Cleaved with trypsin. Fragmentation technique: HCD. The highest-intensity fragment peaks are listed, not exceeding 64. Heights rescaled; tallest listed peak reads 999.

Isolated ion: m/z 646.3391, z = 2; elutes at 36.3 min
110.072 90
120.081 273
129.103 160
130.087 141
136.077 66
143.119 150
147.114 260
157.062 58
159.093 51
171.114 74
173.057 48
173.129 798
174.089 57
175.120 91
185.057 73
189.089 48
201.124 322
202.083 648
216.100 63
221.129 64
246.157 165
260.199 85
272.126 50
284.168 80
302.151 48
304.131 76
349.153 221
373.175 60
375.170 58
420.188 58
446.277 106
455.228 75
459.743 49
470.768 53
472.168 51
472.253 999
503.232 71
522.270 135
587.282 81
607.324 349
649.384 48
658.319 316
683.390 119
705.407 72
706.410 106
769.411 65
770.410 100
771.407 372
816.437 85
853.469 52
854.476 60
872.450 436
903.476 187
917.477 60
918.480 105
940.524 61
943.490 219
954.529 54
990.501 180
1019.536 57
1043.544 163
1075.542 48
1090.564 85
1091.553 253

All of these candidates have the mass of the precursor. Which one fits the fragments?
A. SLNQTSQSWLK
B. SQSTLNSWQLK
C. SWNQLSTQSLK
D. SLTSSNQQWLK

Final answer: D, SLTSSNQQWLK.

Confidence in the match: high
Fragment assignments: y1 = 147.114 | y2 = 260.199 | y3 = 446.277 | y6 = 816.437 | y7 = 903.476 | y8 = 990.501 | y9 = 1091.553 | b2 = 201.124 | y1-H2O = 129.103 | y1-NH3 = 130.087 | a2 = 173.129 | Imm-W = 159.093